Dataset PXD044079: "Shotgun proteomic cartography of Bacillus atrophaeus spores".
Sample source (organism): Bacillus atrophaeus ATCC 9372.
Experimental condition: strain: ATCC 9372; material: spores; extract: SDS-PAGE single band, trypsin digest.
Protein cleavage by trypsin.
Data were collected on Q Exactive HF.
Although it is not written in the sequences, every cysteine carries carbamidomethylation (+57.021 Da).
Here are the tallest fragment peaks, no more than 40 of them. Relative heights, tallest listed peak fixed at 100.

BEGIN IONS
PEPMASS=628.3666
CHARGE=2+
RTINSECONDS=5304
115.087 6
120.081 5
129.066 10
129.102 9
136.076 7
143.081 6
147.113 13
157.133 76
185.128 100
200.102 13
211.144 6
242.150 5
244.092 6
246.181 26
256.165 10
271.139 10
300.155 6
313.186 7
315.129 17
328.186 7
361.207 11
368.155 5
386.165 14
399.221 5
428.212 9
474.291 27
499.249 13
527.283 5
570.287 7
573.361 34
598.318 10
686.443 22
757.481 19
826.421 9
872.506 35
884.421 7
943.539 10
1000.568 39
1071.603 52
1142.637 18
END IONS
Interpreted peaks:
  147.113 y_1
  246.181 y_2
  361.207 y_3
  474.291 y_4
  573.361 y_5
  686.443 y_6
  757.481 y_7
  872.506 y_8
  943.539 y_9
  1000.568 y_10
  1071.603 y_11
  1142.637 y_12
  185.128 b_2
  256.165 b_3
  313.186 b_4
  499.249 b_6
  570.287 b_7
  129.102 y_1-H2O
  157.133 a_2
  115.087 internal AA-CO
  129.066 internal AG
  143.081 internal AA
  200.102 internal AAG
  244.092 internal GAD
  271.139 internal AAGA
  300.155 internal DAI
  315.129 internal AGAD
  328.186 internal VLD
  399.221 internal DAIV
ID: IAAGADAIVLDVK, firm
Formula: C56H98N14O18
Calculated mass: 1254.7184 Da
Matched intensity: 88%
Cleavages seen: 12 of 12
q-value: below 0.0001
From protein: Pyrimidine-nucleoside phosphorylase (BATR1942_17740, A0ABM5M2R0)
Protein's organism: Bacillus atrophaeus
Residues whose order the peaks leave open: none